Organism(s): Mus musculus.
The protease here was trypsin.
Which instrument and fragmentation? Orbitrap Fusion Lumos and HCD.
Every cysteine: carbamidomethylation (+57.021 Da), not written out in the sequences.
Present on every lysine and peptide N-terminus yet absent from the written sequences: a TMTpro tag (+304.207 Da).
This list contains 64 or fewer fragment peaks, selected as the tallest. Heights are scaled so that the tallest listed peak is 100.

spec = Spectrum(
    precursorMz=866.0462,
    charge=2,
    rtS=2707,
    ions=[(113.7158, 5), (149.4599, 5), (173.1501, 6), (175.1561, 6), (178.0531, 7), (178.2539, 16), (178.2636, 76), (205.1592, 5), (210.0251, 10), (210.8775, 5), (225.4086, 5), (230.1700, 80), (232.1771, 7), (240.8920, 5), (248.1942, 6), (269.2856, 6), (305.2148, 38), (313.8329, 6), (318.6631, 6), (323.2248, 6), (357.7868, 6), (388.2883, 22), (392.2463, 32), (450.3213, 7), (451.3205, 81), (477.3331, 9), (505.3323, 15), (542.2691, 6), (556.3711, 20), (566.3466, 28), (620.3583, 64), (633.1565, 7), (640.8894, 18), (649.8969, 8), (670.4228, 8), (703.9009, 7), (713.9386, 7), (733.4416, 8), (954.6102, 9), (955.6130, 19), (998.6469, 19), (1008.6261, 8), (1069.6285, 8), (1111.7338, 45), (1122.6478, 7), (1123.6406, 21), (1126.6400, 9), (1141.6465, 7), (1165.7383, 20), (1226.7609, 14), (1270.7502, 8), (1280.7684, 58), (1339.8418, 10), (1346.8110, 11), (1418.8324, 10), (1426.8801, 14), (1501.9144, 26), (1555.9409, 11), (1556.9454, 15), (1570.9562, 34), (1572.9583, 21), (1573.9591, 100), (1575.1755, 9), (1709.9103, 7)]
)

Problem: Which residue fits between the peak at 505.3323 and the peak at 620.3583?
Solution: For a gap of 115.0260, the match is aspartate (D), with residue mass 115.0269.

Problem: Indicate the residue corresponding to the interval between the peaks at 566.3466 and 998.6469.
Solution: Measured gap 432.3003 versus residue mass 432.3021: a match to lysine (K) with a TMTpro tag.

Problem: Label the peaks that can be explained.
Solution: 451.3205 -> y1; 566.3466 -> y2; 998.6469 -> y3; 1111.7338 -> y4; 556.3711 -> y4++; 1226.7609 -> y5; 1339.8418 -> y6; 670.4228 -> y6++; 392.2463 -> b1; 505.3323 -> b2; 620.3583 -> b3; 733.4416 -> b4; 1165.7383 -> b5; 1280.7684 -> b6; 640.8894 -> b6++; 477.3331 -> a2; 305.2148 -> intact tag

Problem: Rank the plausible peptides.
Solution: SIDLKDK
Probability correct: 0.98

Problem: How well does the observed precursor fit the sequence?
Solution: The m/z should be 866.0453 in theory, so the error is +1.1 ppm.

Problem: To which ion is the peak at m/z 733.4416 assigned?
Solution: m/z 733.4416, ion b4, the first 4 residues (SIDL), charge 1+.